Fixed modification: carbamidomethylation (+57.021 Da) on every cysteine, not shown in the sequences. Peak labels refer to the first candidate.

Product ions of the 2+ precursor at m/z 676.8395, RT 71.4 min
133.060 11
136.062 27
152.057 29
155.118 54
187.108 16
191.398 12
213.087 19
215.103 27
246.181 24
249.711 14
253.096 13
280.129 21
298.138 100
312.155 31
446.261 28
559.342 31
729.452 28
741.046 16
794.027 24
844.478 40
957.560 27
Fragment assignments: 246.181 y2+ +VK | 446.261 y4+ +AE | 559.342 y5+ +I | 729.452 y7+ +GI | 844.478 y8+ +D | 957.560 y9+ +L | 298.138 b3-H3PO4+ | 253.096 a2+
Peptide: S[+79.9663]LDLDGIIAEVK (99%)
Modified residues: phosphorylation on S1; Elemental formula: C56H98N13O23P; Theoretical neutral mass: 1351.6636 Da; Precursor error: +0.6 ppm; Explained intensity: 49%; Bond coverage: 6 of 11; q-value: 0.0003; Protein match: Keratin, type II cytoskeletal 7 (KRT7, P08729); Residues: 254-265; Observed mass: 1351.664 Da; Residues whose order the peaks leave open: S1-D3, G6-I7, A9-E10, V11-K12

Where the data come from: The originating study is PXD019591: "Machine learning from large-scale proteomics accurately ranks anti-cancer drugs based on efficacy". Source organism: Homo sapiens. Experimental condition: material: cancer cell line. The peptides come from proteins digested with trypsin. Tandem mass spectra were obtained on Q Exactive Plus.